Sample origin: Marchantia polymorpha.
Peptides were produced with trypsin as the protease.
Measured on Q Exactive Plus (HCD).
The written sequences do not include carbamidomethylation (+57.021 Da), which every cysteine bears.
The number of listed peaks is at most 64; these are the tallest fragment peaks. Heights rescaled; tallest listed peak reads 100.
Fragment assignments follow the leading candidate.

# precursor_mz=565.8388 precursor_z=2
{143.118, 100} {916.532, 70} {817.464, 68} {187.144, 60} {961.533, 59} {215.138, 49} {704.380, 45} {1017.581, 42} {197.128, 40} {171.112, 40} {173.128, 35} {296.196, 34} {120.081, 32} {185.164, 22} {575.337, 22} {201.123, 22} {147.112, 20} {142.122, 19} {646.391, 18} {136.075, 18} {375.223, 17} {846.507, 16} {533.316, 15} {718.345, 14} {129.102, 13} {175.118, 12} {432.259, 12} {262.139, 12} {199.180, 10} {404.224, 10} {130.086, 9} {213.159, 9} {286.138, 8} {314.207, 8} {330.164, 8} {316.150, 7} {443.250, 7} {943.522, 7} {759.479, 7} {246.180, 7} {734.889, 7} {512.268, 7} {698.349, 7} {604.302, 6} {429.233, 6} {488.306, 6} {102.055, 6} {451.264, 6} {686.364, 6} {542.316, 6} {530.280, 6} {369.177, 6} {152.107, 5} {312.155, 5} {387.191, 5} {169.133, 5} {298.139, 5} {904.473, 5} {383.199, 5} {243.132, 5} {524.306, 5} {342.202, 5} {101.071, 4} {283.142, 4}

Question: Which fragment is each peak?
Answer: {"y1": 147.11, "y2": 262.14, "y3": 375.22, "y4": 488.31, "y5": 575.34, "y6": 704.38, "y7": 817.46, "y8": 916.53, "y9": 1017.58, "b2": 215.14, "b3": 314.21, "y1-H2O": 129.10, "y1-NH3": 130.09, "y6-H2O": 686.36, "b2-H2O": 197.13, "b3-H2O": 296.20, "a2": 187.14, "internal-TV-CO": 173.13, "internal-VI-CO": 185.16, "internal-TV": 201.12, "internal-VI": 213.16, "internal-IE": 243.13, "internal-IES-H2O": 312.16, "internal-IES": 330.16, "internal-VIE": 342.20, "internal-VIES": 429.23, "internal-TVIE": 443.25, "immonium E": 102.06}

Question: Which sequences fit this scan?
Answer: ITVIESLLDK
Match probability: 99%
Probably mixed in: AVDSLLTWVK (2+), giving b2 171.11, y2 246.18, b3 286.14, y3 432.26, y5 646.39, y6 759.48, y7 846.51, y8 961.53